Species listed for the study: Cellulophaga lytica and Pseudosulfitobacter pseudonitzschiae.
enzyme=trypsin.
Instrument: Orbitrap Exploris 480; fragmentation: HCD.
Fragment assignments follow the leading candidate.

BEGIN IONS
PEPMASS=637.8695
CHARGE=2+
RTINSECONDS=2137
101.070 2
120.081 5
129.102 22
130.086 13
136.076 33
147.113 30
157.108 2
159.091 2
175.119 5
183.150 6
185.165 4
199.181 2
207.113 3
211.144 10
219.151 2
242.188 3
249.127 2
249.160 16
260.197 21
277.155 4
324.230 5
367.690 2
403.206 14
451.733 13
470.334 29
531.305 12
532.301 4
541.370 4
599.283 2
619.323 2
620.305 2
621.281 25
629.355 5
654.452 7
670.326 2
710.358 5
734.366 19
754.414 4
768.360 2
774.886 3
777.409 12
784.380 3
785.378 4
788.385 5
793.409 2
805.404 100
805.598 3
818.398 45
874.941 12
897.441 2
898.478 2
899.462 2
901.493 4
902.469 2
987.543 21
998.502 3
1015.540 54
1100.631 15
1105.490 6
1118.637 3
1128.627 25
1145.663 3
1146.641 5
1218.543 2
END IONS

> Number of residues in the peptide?
The peptide has 11 residues.

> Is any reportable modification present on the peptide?
No, none to report.

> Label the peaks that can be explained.
147.113 [y1]; 260.197 [y2]; 470.334 [y4]; 541.370 [y5]; 654.452 [y6]; 1118.637 [y10]; 621.281 [b5]; 734.366 [b6]; 367.690 [b6²⁺]; 805.404 [b7]; 403.206 [b7²⁺]; 451.733 [b8²⁺]; 1015.540 [b9]; 1128.627 [b10]; 129.102 [y1-H2O]; 130.086 [y1-NH3]; 242.188 [y2-H2O]; 1100.631 [y10-H2O]; 788.385 [b7-NH3]; 998.502 [b9-NH3]; 777.409 [a7]; 987.543 [a9]; 629.355 [prec-NH3²⁺]; 183.150 [PL-CO internal]; 211.144 [PL internal]; 324.230 [PLL internal]; 120.081 [immonium F]

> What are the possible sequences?
RMFADLAPLLK (near certain)

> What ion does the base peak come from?
The m/z 805.404 peak is b7, meaning the first 7 residues (RMFADLA), charge 1+.